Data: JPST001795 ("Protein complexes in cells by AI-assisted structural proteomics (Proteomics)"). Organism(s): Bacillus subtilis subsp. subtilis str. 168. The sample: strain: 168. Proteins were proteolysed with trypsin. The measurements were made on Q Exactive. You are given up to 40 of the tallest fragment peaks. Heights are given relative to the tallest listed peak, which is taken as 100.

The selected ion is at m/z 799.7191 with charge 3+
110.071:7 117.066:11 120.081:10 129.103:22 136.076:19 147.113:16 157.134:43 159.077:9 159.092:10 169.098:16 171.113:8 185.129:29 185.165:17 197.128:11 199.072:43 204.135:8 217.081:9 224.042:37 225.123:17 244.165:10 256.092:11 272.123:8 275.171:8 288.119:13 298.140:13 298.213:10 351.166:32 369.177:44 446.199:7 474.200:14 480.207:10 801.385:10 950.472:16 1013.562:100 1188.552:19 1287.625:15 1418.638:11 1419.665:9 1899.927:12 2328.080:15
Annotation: 147.113 [y1 +K]; 204.135 [y2 +G]; 275.171 [y3 +A]; 244.165 [y5++ +VL]; 1188.552 [y11]; 1287.625 [y12 +V]; 1899.927 [y18]; 950.472 [y18++]; 225.123 [b2 +[Gln->pyro-Glu]-QL]; 369.177 [b4 +GS]; 129.103 [y1-H2O]; 351.166 [b4-H2O]; 480.207 [b5-H2O]; 197.128 [a2]; 272.123 [int. AEA]; 298.140 [int. EPA]; 110.071 [immonium H]; 136.076 [immonium Y]
Sequence: [Gln->pyro-Glu]-QLGSEPAEAIMVGDNYHDVLAGK [90%]
Chemical formula: C104H161N27O36S; Calculated monoisotopic mass: 2396.1318 Da; Precursor error: +1.5 ppm; Explained intensity: 40%; Bonds covered: 9 of 22; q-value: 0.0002; Protein match: Pyrophosphatase PpaX (ppaX, Q9JMQ2); Location: 153-175; Species: Bacillus subtilis; Observed mass: 2396.135 Da